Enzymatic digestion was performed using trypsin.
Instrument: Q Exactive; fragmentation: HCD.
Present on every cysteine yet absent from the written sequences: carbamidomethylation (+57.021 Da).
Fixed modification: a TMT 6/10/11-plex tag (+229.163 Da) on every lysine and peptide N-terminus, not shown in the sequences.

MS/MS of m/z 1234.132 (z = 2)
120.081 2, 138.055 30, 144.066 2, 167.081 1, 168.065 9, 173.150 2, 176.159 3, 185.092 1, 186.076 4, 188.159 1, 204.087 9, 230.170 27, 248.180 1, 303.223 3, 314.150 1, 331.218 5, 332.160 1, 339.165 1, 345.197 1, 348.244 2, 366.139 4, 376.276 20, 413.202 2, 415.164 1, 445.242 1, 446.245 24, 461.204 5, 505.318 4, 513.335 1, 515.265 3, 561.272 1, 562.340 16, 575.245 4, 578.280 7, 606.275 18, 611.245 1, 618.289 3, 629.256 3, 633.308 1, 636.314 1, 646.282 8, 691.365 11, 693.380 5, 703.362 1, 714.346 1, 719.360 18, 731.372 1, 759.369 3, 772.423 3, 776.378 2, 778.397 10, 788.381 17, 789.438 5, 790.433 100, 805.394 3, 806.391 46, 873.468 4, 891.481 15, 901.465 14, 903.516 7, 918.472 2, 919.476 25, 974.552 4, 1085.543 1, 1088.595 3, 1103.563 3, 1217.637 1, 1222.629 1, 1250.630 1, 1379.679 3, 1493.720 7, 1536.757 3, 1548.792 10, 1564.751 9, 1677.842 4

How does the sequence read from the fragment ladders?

Precursor m/z 1234.132, charge 2+, neutral mass 2466.249 Da.

For the y series, read from the C-terminus and start from water plus a proton (19.018):
y1 376.276: +357.258 = K(+229.16)
y2 505.318: +129.042 = E
y3 562.340: +57.022 = G
y4 693.380: +131.040 = M
y5 790.433: +97.053 = P
y6 903.516: +113.083 = L/I
y7 974.552: +71.036 = A
y8 1088.595: +114.043 = N
y9 1217.637: +129.042 = E
y? 1548.792: +331.155 = a gap, left open
Last y ion to MH+: 918.46 = a gap, left open

b ladder, starting at 1.007 for a proton, read from the N-terminus:
b1 331.218: +330.211 = T with the terminal +229.16
b2 446.245: +115.027 = D
b3 606.275: +160.030 = C(+57.02)
b4 719.360: +113.085 = L/I
b5 806.391: +87.031 = S
b6 919.476: +113.085 = L/I
b8 1103.563: +184.087 = a gap, perhaps P + S
b9 1250.630: +147.067 = F
b10 1379.679: +129.049 = E
b11 1493.720: +114.041 = N
b12 1564.751: +71.031 = A
b13 1677.842: +113.091 = L/I

The steps fix TDCLSL(184.087 Da)FENALPMGEK, where a mass stands for residues that they leave open. L = Leu or Ile.

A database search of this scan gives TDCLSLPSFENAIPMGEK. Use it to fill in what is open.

- PS: calculated 184.085, observed 184.087
Calculated mass 2466.254 Da; observed 2466.249 Da.

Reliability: 99%
Peak assignments: 790.433 y5 | 806.391 b5 | 230.170 tag ion | 919.476 b6 | 446.245 b2 | 376.276 y1 | 719.360 b4 | 606.275 b3 | 788.381 b5-H2O | 562.340 y3 | 891.481 a6 | 901.465 b6-H2O | 691.365 a4 | 778.397 a5 | 1548.792 y12 | 1564.751 b12 | 646.282 int. PSFENA | 1493.720 b11 | 903.516 y6 | 578.280 a3 | 331.218 b1 | 461.204 int. PSFE | 693.380 y4 | 505.318 y2 | 575.245 int. PSFEN | 974.552 y7 | 1677.842 b13 | 772.423 y5-H2O | 303.223 a1 | 1536.757 a12 | 1103.563 b8 | 1088.595 y8 | 1379.679 b10 | 120.081 imm F | 1250.630 b9 | 1222.629 a9 | 314.150 int. PSF-H2O | 167.081 int. PS-H2O | 332.160 int. PSF | 415.164 int. PMGE | 445.242 int. LPSF | 185.092 int. PS | 1217.637 y9 | 1085.543 b8-H2O